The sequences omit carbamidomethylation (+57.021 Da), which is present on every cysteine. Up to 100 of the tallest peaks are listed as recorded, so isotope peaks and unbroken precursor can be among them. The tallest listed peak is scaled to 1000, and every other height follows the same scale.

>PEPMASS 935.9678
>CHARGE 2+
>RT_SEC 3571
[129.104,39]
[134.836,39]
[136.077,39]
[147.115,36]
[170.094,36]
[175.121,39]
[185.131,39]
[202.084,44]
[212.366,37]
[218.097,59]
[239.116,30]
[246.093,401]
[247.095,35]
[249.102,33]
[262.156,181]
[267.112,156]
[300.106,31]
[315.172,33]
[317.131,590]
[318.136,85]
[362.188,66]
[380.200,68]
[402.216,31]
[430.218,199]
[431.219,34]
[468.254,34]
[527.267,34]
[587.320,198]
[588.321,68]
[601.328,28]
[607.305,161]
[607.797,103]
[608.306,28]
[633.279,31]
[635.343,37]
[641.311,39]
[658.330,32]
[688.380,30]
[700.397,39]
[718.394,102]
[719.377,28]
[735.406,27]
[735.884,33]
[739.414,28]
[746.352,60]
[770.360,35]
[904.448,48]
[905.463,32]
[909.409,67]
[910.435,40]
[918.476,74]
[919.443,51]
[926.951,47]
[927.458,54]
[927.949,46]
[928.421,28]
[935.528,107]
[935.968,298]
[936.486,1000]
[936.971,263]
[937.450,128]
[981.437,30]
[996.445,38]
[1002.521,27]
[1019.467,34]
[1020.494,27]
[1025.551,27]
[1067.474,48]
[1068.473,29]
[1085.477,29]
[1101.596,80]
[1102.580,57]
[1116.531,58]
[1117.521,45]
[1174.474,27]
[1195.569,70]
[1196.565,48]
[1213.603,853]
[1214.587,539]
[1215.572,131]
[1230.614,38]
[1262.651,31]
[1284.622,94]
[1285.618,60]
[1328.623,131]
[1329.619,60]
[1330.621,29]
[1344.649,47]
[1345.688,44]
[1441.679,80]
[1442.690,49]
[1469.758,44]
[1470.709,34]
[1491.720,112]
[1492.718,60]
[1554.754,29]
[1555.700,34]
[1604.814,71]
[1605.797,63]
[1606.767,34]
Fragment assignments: 1213.60 -> y11; 317.13 -> b3; 246.09 -> b2; 430.22 -> b4; 607.31 -> y11^2; 1328.62 -> y12; 718.39 -> y6; 318.14 -> b3+i; 1441.68 -> y13; 1195.57 -> y11-18; 1329.62 -> y12+i; 218.10 -> a2; 1116.53 -> y10; 927.46 -> prec-18^2+i; 1442.69 -> y13+i; 1196.57 -> y11-18+i; 904.45 -> y8; 926.95 -> prec-18^2; 129.10 -> y1-18; 641.31 -> b6-17; 136.08 -> immonium Y; 185.13 -> internal AI; 700.40 -> y6-18; 147.12 -> y1; 247.10 -> b2+i; 1019.47 -> y9; 431.22 -> b4+i; 468.25 -> y4; 658.33 -> b6; 300.11 -> b3-17; 1330.62 -> y12+2i; 1554.75 -> y14; 1020.49 -> b10-18
Best candidate: NMAILDPPDADHLYSAK (prob. 0.99)
Mods: none
Elemental formula: C82H127N21O27S
Precursor error: +14.9 ppm
Intensity explained: 39%
Bonds covered: 11 of 16
Species: Homo sapiens
Neutral mass: 1869.921 Da
Residues whose order the peaks leave open: N1-M2, A10-D11, H12-L13, Y14-A16

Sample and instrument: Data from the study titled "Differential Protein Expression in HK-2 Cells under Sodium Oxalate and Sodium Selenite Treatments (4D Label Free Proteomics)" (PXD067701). The sample was taken from Homo sapiens. The sample: strain: HK-2; material: cells; treatment: sodium oxalate. Peptides were produced with trypsin as the protease. Note that the data were acquired on Q Exactive with HCD fragmentation.